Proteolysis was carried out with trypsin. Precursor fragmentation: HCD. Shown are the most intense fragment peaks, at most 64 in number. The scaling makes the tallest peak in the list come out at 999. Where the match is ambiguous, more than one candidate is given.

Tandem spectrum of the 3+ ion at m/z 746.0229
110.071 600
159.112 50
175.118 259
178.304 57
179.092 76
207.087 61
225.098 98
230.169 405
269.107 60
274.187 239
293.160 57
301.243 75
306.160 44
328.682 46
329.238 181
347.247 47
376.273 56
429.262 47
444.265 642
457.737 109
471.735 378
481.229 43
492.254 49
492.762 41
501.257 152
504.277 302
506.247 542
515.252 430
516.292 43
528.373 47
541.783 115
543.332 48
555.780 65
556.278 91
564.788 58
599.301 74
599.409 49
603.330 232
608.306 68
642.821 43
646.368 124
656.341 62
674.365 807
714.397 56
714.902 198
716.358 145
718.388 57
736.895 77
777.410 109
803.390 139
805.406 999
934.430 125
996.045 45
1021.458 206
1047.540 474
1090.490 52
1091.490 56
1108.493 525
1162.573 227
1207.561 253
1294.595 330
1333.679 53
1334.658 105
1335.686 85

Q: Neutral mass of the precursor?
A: With 1.00728 as the proton mass, (m/z − 1.00728) × 3 = 2235.047 Da.

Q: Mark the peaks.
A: 175.118 = y1 +R | 274.187 = y2 +V | 504.277 = y4 +TE | 716.358 = y6 +PD | 803.390 = y7 +S | 934.430 = y8 +M | 1021.458 = y9 +S | 1108.493 = y10 +S | 1207.561 = y11 +V | 1294.595 = y12 +S | 429.262 = b2 +(tmt)-AQ | 516.292 = b3 +S | 603.330 = b4 +S | 674.365 = b5 +A | 805.406 = b6 +M | 471.735 = b7++ +H | 515.252 = b8++ +S | 564.788 = b9++ +V | 608.306 = b10++ +S | 1090.490 = y10-H2O | 506.247 = b8-H2O++ | 555.780 = b9-H2O++ | 556.278 = b9-NH3++ | 599.301 = b10-H2O++ | 642.821 = b11-H2O++ | 646.368 = a5 | 777.410 = a6 | 207.087 = internal HS-H2O | 225.098 = internal HS | 269.107 = internal MH | 110.071 = immonium H | 230.169 = tag ion | 1091.490 = y10-H2O isotope

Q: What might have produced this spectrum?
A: (tmt)-AQSSAMHSVSSMSPDTEVR 0.99

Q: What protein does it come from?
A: Tyrosine-protein phosphatase non-receptor type 1 (Ptpn1, P35821, Mus musculus), residues 352 to 370.

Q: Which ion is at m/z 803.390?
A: m/z 803.390 is due to y7, that is, the last 7 residues (SPDTEVR), charge 1+.

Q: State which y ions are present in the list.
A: y1, y2, y4, y6, y7, y8, y9, y10, y11 and y12.